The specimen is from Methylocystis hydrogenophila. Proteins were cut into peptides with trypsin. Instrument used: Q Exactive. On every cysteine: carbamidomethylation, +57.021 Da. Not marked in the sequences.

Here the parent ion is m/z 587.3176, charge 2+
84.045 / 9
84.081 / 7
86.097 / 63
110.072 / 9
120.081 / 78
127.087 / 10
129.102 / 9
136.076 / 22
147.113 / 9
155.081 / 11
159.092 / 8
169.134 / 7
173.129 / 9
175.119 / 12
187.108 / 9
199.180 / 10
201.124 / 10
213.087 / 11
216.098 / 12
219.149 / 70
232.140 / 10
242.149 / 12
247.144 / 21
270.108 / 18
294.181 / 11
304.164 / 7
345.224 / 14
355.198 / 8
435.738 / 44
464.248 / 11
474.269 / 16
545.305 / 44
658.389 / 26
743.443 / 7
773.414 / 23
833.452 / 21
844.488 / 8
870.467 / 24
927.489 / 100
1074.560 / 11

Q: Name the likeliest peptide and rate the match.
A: VFGPDLAEIGR
ID confidence: 0.99

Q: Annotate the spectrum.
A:
m/z 84.045: imm. E-18
m/z 86.097: imm. L/I
m/z 120.081: imm. F
m/z 127.087: internal GP-28
m/z 155.081: internal GP
m/z 175.119: y1
m/z 213.087: internal PD
m/z 219.149: a2
m/z 232.140: y2
m/z 247.144: b2
m/z 270.108: internal GPD
m/z 304.164: b3
m/z 345.224: y3
m/z 435.738: y8^2+
m/z 464.248: y9^2+
m/z 474.269: y4
m/z 545.305: y5
m/z 658.389: y6
m/z 773.414: y7
m/z 870.467: y8
m/z 927.489: y9
m/z 1074.560: y10

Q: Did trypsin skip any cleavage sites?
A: None present.

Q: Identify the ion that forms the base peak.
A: The peak at m/z 927.489 is y9: the last 9 residues (GPDLAEIGR), charge 1+.